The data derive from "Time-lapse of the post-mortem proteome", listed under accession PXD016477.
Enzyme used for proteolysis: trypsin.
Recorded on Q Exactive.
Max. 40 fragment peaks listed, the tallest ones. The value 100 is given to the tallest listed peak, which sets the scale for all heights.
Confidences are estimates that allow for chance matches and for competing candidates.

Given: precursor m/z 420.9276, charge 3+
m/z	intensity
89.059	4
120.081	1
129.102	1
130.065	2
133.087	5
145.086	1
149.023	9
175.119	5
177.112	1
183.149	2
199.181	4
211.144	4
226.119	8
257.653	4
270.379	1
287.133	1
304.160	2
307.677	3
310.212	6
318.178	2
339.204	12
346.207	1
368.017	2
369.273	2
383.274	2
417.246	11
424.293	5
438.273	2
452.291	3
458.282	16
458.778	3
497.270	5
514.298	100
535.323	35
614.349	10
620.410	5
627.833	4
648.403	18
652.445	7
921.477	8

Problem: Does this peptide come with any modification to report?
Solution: The answer is no.

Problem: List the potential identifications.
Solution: IPVPQLVPLER
ID confidence: 99%

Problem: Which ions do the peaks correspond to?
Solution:
y_4 514.30
b_5 535.32
b_6 648.40
int. PQL 339.20
y_3 417.25
int. PQ 226.12
b_3 310.21
a_6 620.41
y_1 175.12
y_4-NH3 497.27
y_4++ 257.65
b_2 211.14
a_2 183.15
int. VPQL 438.27
y_2 304.16
y_2-NH3 287.13

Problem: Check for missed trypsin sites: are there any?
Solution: No site was missed.